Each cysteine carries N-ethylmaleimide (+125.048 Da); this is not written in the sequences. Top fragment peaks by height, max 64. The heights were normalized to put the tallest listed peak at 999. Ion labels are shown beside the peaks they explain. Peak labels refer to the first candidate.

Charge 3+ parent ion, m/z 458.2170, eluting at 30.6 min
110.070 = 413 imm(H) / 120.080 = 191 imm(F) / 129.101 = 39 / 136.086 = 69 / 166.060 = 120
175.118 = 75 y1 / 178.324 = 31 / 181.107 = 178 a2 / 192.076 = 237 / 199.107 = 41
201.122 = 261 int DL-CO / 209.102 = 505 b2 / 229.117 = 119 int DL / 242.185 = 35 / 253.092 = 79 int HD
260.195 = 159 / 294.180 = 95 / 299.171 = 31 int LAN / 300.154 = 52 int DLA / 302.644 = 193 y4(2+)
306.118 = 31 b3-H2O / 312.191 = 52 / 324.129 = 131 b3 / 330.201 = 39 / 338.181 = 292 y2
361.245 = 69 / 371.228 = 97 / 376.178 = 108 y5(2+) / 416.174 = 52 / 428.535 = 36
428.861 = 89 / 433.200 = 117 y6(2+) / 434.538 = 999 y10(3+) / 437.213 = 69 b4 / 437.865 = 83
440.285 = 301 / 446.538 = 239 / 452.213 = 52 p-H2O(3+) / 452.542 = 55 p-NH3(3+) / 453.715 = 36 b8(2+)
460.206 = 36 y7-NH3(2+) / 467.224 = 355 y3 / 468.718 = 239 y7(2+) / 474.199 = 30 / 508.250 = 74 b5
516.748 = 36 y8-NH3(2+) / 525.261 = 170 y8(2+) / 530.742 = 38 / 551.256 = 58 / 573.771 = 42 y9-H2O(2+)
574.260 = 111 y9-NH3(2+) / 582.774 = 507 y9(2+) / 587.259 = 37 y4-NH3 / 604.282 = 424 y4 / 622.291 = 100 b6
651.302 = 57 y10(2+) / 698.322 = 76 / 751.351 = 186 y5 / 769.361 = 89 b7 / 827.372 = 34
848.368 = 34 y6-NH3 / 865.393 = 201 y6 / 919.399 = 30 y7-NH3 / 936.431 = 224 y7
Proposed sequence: AHDLANFHEYR, very strong
PTMs: none; Formula: C61H85N19O18; Error: -2.1 ppm; Intensity explained: 77%; Cleavages seen: 10 of 10; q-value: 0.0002; Neutral mass: 1371.629 Da

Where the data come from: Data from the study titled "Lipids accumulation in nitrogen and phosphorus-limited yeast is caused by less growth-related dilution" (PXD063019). The study covers Yarrowia lipolytica and Rhodotorula toruloides. The peptides come from proteins digested with trypsin. Precursors were fragmented using HCD.